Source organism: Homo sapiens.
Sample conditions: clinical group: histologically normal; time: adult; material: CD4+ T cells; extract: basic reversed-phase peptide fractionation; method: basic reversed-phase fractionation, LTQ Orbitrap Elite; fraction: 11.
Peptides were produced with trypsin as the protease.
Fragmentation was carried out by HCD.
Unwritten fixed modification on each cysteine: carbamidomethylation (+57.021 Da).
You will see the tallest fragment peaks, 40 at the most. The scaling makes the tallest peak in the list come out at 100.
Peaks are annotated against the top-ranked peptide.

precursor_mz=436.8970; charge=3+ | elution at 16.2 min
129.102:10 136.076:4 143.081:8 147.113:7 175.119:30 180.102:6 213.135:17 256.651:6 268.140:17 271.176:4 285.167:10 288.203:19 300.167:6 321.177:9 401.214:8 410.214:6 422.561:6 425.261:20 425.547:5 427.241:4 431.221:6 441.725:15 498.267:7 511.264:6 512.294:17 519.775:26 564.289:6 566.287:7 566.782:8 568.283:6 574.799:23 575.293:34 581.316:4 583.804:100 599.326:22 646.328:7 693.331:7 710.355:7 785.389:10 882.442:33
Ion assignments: 143.081 is b1, 175.119 is y1, 213.135 is y3^2, 256.651 is y4^2, 271.176 is y2-NH3, 285.167 is internal QR, 288.203 is y2, 300.167 is y5^2, 410.214 is b3-NH3, 425.261 is y3, 427.241 is b3, 431.221 is precursor-NH3^3, 441.725 is y8^2, 511.264 is y9-NH3^2, 512.294 is y4, 519.775 is y9^2, 564.289 is b5-NH3, 574.799 is y10-H2O^2, 575.293 is y10-NH3^2, 581.316 is b5, 583.804 is y10^2, 599.326 is y5, 693.331 is b6-NH3, 710.355 is b6, 785.389 is y7, 882.442 is y8
Candidate: (carb)-VQRPGESSHLR
P(correct): 99%
Chemical formula: C53H89N21O18
Error: -0.2 ppm
Matched intensity: 81%
Protein match: Myotubularin-related protein 5 (SBF1, O95248)
Measured neutral mass: 1307.669 Da